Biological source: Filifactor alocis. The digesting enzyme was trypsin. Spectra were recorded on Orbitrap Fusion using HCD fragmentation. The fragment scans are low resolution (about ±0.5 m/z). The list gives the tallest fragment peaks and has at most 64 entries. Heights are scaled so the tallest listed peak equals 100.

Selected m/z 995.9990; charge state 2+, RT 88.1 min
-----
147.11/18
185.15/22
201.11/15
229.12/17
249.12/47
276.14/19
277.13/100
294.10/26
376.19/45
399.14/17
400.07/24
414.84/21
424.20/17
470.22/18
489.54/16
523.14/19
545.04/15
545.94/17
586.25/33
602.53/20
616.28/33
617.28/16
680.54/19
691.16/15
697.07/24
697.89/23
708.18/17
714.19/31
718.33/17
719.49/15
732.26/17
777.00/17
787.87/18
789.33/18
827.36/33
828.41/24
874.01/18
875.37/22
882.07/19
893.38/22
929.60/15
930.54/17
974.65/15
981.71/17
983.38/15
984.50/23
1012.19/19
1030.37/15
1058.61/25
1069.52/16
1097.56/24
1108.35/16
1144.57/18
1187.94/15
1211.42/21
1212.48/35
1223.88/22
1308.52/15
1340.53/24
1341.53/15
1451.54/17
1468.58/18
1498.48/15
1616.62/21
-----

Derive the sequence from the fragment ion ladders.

The 2+ precursor at m/z 995.9990 corresponds to a neutral mass of 1989.983 Da.

Beginning at water plus a proton (19.018), read the y ions from the C-terminus:
y1 147.11: +128.09 = K/Q
y2 294.10: +146.99 = F
y4 586.25: +292.15 = possibly E + Y (order not shown)
y5 714.19: +127.94 = K/Q
y6 827.36: +113.17 = L/I
y(n) 983.38: +156.02 = possibly R, or G + V (order not shown)
y(n) 1097.56: +114.18 = N
y(n) 1211.42: +113.86 = N
y(n) 1340.53: +129.11 = E
y(n) 1468.58: +128.05 = K/Q
Delta mass, final y ion to intact peptide (MH+): 522.41 = an unassigned stretch

From the N-terminus, the b series, with one proton (1.007) as its origin:
b2 277.13: +276.12 = possibly E + F, or E + M(+15.99), or L/I + Y (order not shown)
b3 376.19: +99.06 = V
b4 523.14: +146.95 = F

Partial sequence: <276.12>VF(K/Q)ENN<156.02>L(K/Q)<292.15>F(K/Q). Any L could be I.

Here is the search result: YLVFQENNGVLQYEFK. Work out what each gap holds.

The gap of 276.12 is YL, calculated 276.147.
The gap of 156.02 is GV, calculated 156.090.
The gap of 292.15 is YE, calculated 292.106.
Peptide mass: 1989.984 Da (calculated).

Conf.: 99%
Matched peaks:
* 277.13 = b2
* 249.12 = a2
* 376.19 = b3
* 827.36 = y6
* 586.25 = y4
* 714.19 = y5
* 294.10 = y2
* 1097.56 = y9
* 1340.53 = y11
* 1211.42 = y10
* 276.14 = y2-H2O
* 523.14 = b4
* 1468.58 = y12
* 147.11 = y1
* 1341.53 = y11 isotope
* 983.38 = y8